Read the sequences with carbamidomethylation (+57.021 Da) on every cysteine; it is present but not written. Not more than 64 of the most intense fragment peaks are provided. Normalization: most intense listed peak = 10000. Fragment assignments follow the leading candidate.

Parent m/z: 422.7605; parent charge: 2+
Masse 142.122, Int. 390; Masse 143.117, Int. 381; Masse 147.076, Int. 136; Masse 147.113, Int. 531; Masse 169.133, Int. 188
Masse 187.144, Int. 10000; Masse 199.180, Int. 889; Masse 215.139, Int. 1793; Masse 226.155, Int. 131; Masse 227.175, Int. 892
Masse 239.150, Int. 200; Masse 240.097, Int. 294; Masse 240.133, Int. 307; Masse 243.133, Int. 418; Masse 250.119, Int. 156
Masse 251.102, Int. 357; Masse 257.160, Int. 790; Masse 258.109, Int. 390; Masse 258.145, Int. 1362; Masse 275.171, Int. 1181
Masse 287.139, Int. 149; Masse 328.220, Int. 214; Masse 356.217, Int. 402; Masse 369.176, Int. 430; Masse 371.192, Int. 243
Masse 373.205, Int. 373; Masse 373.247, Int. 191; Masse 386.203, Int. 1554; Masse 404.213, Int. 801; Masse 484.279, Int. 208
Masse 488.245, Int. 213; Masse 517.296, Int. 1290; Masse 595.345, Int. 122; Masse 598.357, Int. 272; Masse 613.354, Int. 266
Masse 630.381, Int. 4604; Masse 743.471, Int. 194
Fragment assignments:
- y_1, 147.113
- y_2, 275.171
- y_3, 404.213
- y_4, 517.296
- y_5, 630.381
- y_6, 743.471
- b_2, 215.139
- b_3, 328.220
- y_2-H2O, 257.160
- y_2-NH3, 258.145
- y_3-H2O, 386.203
- y_5-NH3, 613.354
- a_2, 187.144
- int IL-CO, 199.180
- int IL, 227.175
- int EQ-H2O, 240.097
- int LE, 243.133
- int EQ, 258.109
- int LLE, 356.217
- int LEQ, 371.192
- int LLEQ, 484.279
Best match: TILLEQK 99%
Modifications: none | Theoretical neutral mass: 843.5066 Da | Explained intensity: 88% | Bond coverage: 6 of 6 | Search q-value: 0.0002 | Protein: Enoyl-CoA hydratase (B9G79_09810, A0A1Z3N8T1) | Position in protein: 7-13 | Neutral mass: 843.506 Da | Residues whose order the peaks leave open: none

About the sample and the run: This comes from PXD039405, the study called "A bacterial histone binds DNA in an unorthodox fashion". The study tests whether the histone-fold protein Bd0055 is an abundant chromatin component in the predatory bacterium Bdellovibrio bacteriovorus. Label-free proteomics was done on whole cell extracts of attack-phase cells and on sucrose-gradient fractions (soluble top fraction versus nucleoid fraction) to measure protein abundance and nucleoid enrichment. This deposit holds whole cell extract runs and top-fraction runs, each in duplicate. Protease: trypsin. Fragmentation = HCD.